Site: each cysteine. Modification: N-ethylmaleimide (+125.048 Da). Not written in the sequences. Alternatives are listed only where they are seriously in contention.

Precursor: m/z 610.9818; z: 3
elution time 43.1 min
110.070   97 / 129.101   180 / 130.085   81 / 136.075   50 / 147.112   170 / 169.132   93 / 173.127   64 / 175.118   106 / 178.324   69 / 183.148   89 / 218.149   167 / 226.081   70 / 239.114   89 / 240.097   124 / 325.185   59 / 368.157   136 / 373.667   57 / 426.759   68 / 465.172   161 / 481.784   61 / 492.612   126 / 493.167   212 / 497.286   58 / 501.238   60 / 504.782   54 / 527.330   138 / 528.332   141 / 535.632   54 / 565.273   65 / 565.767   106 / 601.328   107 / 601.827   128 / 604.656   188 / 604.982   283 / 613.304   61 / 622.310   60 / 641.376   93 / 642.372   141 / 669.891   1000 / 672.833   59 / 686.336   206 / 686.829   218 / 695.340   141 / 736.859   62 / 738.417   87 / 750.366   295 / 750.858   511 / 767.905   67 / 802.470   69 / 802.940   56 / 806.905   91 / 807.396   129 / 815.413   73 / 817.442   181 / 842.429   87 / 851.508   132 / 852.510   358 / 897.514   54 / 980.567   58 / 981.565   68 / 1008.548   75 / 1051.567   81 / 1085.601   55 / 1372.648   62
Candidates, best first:
#1 (pyro)-QDEHPRPSVTLEQLAK | 0.99
Elemental formula: C79H127N23O27
Error: -2.0 ppm
Cleavages seen: 11 of 15
Order taken from the database: Q1-D2, P5-R6, P7-V9
Matched peaks: 147.112 -> y1 | 218.149 -> y2 | 802.470 -> y7 | 1085.601 -> y10 | 669.891 -> y12^2+ | 738.417 -> y13^2+ | 492.612 -> y13^3+ | 802.940 -> y14^2+ | 535.632 -> y14^3+ | 493.167 -> b4 | 373.667 -> b6^2+ | 565.767 -> b10^2+ | 622.310 -> b11^2+ | 1372.648 -> b12 | 686.829 -> b12^2+ | 750.858 -> b13^2+ | 807.396 -> b14^2+ | 129.101 -> y1-H2O | 130.085 -> y1-NH3 | 613.304 -> b11-H2O^2+ | 465.172 -> a4 | 604.982 -> p-H2O^3+ | 110.070 -> imm(H)

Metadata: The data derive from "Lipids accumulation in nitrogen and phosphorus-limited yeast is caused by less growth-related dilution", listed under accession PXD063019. The study covers Yarrowia lipolytica and Rhodotorula toruloides. Sample details: strain: IFO0880; material: cells; method: label-free data-dependent acquisition, Orbitrap Fusion Lumos. Enzyme used for proteolysis: trypsin. Ion dissociation was performed by HCD.